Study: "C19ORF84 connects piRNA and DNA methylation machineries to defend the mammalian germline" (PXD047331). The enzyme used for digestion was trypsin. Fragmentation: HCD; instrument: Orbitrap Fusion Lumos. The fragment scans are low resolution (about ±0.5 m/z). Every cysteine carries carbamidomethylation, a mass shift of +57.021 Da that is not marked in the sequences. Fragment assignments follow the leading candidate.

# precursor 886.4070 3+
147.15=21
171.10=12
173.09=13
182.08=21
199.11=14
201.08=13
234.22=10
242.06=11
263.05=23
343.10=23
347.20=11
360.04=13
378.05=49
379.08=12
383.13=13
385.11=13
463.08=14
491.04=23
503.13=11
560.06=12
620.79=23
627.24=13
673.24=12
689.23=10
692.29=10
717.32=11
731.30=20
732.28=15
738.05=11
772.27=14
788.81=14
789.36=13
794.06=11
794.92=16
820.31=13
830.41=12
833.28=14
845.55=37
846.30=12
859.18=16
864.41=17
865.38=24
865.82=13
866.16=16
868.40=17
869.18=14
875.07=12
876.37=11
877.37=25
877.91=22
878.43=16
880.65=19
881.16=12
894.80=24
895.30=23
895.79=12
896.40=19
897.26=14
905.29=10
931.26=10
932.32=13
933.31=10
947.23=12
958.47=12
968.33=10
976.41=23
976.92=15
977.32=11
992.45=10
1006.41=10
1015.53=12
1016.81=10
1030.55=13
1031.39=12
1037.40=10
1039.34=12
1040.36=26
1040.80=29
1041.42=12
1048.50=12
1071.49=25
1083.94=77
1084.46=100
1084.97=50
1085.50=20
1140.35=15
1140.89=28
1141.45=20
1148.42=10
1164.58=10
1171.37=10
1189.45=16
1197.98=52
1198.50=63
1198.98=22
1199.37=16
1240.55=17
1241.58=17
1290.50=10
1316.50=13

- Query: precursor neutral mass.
  The expression (m/z − 1.00728) × 3 evaluates to 2656.199 Da.

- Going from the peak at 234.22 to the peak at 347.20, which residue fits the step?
  Taking the difference yields 112.98, in agreement with leucine or isoleucine (L/I), residue mass 113.08.

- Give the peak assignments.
  1084.46 is y18²⁺, 1198.50 is y20²⁺, 378.05 is b3, 845.55 is y14²⁺, 1040.80 is y17²⁺, 263.05 is b2, 491.04 is b4, 147.15 is y1, 880.65 is precursor-H2O³⁺, 788.81 is y13²⁺, 360.04 is b3-H2O, 379.08 is b3 13C, 347.20 is y3, 968.33 is b8, 689.23 is y6 or b6-NH3, 234.22 is y2

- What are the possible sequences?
  DM[Oxidation]DLSQYVIRGDDEEWNEVLSK (99%)

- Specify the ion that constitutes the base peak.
  The signal at m/z 1084.46 corresponds to y18²⁺, namely the last 18 residues (SQYVIRGDDEEWNEVLSK), charge 2+.

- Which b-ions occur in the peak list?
  b2, b3, b4 and b8.

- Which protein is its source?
  RNA cytidine acetyltransferase (Nat10, Q8K224), residues 957 to 978.